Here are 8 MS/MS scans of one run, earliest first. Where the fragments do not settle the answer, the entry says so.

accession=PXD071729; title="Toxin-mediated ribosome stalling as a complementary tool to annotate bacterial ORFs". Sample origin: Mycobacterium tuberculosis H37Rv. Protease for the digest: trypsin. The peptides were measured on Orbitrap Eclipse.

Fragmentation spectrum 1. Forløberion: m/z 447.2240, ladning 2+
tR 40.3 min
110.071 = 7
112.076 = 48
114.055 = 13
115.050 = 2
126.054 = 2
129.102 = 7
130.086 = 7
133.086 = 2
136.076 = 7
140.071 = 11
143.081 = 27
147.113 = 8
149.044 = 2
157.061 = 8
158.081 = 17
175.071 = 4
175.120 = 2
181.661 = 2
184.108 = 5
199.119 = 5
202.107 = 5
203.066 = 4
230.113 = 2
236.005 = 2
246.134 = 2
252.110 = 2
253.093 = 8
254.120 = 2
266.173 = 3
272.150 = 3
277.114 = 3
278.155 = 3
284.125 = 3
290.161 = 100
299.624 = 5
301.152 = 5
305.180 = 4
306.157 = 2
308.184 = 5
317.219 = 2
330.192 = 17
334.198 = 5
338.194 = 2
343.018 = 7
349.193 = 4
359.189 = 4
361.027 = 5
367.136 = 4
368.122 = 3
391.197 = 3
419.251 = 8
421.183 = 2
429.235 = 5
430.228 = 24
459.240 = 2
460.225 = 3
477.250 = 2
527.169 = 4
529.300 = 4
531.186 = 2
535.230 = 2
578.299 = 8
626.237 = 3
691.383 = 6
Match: SDLTQAMK
Confidence: 0.90
Modifications: none
Monoisotopic mass: 892.4324 Da
Intensity explained: 12%
Bonds covered: 6 of 7
From protein: Conserved protein (Rv3688c, I6X831)
Interpreted peaks:
y1-H2O 129.102
y1-NH3 130.086
y1 147.113
a2 175.071
b2 203.066
y2 278.155
y3 349.193
y4-H2O 459.240
y4-NH3 460.225
y4 477.250
y5 578.299
y6 691.383

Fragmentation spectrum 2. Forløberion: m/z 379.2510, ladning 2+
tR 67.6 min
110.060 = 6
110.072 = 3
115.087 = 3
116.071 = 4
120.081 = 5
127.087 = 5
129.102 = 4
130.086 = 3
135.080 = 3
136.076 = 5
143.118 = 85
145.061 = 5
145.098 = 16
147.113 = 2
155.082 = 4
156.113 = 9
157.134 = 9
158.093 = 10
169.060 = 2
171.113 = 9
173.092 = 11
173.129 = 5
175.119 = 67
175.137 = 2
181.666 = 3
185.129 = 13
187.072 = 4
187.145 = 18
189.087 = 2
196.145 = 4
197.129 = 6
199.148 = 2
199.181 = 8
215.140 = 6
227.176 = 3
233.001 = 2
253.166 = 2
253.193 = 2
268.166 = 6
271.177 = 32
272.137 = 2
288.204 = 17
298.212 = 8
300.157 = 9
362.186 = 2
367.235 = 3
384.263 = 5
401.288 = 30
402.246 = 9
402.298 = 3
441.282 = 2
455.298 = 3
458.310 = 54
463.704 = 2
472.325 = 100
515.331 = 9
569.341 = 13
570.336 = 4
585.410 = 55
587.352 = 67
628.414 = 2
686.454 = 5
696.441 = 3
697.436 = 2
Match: ATIALLR
Confidence: 0.99
Modifications: none
Monoisotopic mass: 756.4858 Da
Intensity explained: 54%
Bonds covered: 6 of 6
From protein: PAC2 family protein (Rv2125, O33260)
Interpreted peaks:
a2 145.098
b2-H2O 155.082
int. IA-CO 157.134
y1-NH3 158.093
b2 173.092
y1 175.119
int. IA 185.129
int. TI-CO 187.145
int. TI-H2O 197.129
int. LL-CO 199.181
int. TI 215.140
int. LL 227.176
b3-H2O 268.166
y2-NH3 271.177
y2 288.204
int. IAL 298.212
y3-NH3 384.263
y3 401.288
y4-NH3 455.298
y4 472.325
y5 585.410
y6 686.454

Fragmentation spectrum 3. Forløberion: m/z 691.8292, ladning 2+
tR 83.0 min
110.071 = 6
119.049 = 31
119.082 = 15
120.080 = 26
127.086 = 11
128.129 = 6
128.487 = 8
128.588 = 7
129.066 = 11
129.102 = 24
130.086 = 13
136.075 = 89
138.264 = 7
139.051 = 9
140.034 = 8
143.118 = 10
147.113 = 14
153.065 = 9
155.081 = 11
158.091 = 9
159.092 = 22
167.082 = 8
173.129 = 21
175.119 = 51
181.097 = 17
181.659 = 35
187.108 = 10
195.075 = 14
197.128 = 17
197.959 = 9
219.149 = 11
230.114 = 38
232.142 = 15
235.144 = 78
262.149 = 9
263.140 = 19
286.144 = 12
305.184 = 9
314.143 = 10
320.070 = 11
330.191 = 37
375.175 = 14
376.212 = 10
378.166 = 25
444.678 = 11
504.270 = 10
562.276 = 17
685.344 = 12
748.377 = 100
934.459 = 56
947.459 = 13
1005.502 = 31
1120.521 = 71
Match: YVDAWGGMIQSR
Confidence: 0.99
Modifications: none
Monoisotopic mass: 1381.6449 Da
Intensity explained: 49%
Bonds covered: 6 of 11
From protein: Aldo-keto reductase Rv2971 (Rv2971, P9WQA5)
Interpreted peaks:
imm Y 136.075
y1-NH3 158.091
imm W 159.092
y1 175.119
a2 235.144
y2 262.149
b2 263.140
b3 378.166
y7 748.377
y8 934.459
y9 1005.502
y10 1120.521

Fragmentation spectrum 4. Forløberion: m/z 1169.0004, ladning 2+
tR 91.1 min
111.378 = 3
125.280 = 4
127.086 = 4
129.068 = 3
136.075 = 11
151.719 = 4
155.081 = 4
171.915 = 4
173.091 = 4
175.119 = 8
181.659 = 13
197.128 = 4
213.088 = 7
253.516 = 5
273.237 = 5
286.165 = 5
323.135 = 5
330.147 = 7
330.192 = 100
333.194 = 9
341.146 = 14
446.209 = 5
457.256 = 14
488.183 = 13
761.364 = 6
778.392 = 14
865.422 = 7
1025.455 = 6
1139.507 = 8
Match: AEYPDQM[+15.9949]LAYNC[+57.0215]SPSFNWK
Confidence: 0.90
Modifications: oxidation on M7 and carbamidomethylation on C12
Monoisotopic mass: 2335.9878 Da
Intensity explained: 33%
Bonds covered: 5 of 18
From protein: Isocitrate lyase (icl, P9WKK7)
Interpreted peaks:
imm Y 136.075
a2 173.091
y2 333.194
int. PDQ 341.146
int. PSFN 446.209
int. PDQM[+15.9949] 488.183
y6-NH3 761.364
y6 778.392
y7 865.422
y8 1025.455
y9 1139.507

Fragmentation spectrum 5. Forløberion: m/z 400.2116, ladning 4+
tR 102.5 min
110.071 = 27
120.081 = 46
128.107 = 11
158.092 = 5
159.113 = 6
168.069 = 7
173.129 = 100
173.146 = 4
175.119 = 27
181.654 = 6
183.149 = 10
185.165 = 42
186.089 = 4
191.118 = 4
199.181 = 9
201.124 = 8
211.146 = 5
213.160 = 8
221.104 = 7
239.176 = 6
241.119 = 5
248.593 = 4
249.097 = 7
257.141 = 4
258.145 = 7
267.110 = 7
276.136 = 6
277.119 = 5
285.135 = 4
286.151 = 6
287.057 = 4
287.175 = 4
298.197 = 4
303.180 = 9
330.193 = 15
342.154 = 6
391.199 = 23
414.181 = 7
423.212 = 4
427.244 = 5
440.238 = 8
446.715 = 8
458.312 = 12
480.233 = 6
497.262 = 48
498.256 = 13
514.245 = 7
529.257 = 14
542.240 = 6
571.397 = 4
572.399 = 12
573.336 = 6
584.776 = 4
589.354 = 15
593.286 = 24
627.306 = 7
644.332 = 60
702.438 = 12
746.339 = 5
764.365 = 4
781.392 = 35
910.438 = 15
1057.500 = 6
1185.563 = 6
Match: IVSIGAFEHFGHQR
Confidence: 0.99
Modifications: none
Monoisotopic mass: 1596.8161 Da
Intensity explained: 72%
Bonds covered: 10 of 13
From protein: Cyclopropane mycolic acid synthase 3 (pcaA, P9WPB3)
Interpreted peaks:
imm H 110.071
imm F 120.081
y1-NH3 158.092
int. SI-CO 173.129
y1 175.119
a2 185.165
int. SI 201.124
b2 213.160
int. HF-CO 257.141
int. SIG 258.145
int. EH 267.110
int. GAF 276.136
int. FE 277.119
int. HF 285.135
y2-NH3 286.151
y2 303.180
y6++ 391.199
int. FEH 414.181
y3-NH3 423.212
y3 440.238
y7-H2O++ 446.715
y4-NH3 480.233
y4 497.262
y8++ 529.257
y10-NH3++ 584.776
y10++ 593.286
y5-NH3 627.306
y5 644.332
y6-NH3 764.365
y6 781.392
y7 910.438
y8 1057.500
y10 1185.563

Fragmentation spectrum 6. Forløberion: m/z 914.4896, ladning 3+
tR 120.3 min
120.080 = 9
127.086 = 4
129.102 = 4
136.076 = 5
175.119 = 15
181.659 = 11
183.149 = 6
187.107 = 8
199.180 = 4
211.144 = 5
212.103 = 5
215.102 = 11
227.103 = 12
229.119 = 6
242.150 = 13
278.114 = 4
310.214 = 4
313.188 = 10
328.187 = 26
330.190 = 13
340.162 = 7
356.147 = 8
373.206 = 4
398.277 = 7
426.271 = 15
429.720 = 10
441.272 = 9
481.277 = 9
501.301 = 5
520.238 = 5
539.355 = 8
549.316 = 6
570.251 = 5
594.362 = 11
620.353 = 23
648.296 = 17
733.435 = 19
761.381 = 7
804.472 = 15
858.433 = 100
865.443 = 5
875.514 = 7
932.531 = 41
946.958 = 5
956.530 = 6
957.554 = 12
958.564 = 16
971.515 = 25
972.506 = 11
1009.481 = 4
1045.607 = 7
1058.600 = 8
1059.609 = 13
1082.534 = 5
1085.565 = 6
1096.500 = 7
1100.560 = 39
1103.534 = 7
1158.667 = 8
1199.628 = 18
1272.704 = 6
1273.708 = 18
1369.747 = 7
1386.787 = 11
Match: GLAALLSVATGSTETGLVELPLGATEDR
Confidence: 0.90
Modifications: none
Monoisotopic mass: 2740.4495 Da
Intensity explained: 38%
Bonds covered: 12 of 27
From protein: Uncharacterized protein Rv2850c (Rv2850c, P9WPR3)
Interpreted peaks:
y1 175.119
b3 242.150
b4 313.188
a5 398.277
b5 426.271
y8++ 429.720
y4 520.238
b6 539.355
y6 648.296
y7 761.381
y8 858.433
y9 971.515
y10 1100.560
y11 1199.628

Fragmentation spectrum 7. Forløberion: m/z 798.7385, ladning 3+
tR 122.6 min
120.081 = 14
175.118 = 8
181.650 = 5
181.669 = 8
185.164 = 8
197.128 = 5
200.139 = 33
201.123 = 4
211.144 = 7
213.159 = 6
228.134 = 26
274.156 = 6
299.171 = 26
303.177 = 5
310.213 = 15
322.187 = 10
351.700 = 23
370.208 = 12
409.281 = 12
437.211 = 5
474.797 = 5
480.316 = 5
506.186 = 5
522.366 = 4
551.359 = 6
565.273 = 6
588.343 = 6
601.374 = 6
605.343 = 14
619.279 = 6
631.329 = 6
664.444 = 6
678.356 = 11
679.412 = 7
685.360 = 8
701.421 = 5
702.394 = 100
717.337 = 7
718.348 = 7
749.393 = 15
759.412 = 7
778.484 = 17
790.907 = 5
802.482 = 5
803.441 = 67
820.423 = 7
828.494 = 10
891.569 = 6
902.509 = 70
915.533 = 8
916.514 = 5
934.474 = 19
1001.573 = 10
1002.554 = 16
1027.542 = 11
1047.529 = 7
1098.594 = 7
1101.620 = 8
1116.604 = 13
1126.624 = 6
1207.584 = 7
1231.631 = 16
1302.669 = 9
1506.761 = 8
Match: VLPIFMAASQEC[+57.0215]INAALQDFR
Confidence: 0.99
Modifications: carbamidomethylation on C12
Monoisotopic mass: 2393.1872 Da
Intensity explained: 16%
Bonds covered: 11 of 20
From protein: Uncharacterized protein Rv1360 (Rv1360, P9WM03)
Interpreted peaks:
imm F 120.081
y1 175.118
a2 185.164
b2 213.159
b3 310.213
y2 322.187
y3 437.211
y4 565.273
y5 678.356
y6 749.393
y7 820.423
y8 934.474
y10 1207.584

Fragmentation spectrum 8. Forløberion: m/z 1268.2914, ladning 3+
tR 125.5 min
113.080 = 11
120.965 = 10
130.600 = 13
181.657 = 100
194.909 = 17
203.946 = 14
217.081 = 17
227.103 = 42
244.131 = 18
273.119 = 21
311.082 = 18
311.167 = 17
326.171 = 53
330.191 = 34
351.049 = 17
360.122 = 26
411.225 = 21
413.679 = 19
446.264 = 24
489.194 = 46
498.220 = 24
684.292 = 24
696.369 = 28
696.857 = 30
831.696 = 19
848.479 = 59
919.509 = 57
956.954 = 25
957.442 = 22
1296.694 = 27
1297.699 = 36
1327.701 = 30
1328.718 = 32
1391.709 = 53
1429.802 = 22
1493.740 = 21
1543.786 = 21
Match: ALPEVGDGEAGSWLLIDTSNAVDTPDM[+15.9949]LASTLTDALK
Confidence: 0.60
Interpreted peaks:
y2++ 130.600
int. SNA 273.119
int. PEV 326.171
int. PDM[+15.9949] 360.122
b4 411.225
y4 446.264
int. PEVGD 498.220
y13++ 696.369
y8 848.479
y9 919.509
y13 1391.709
y15-CH4SO 1543.786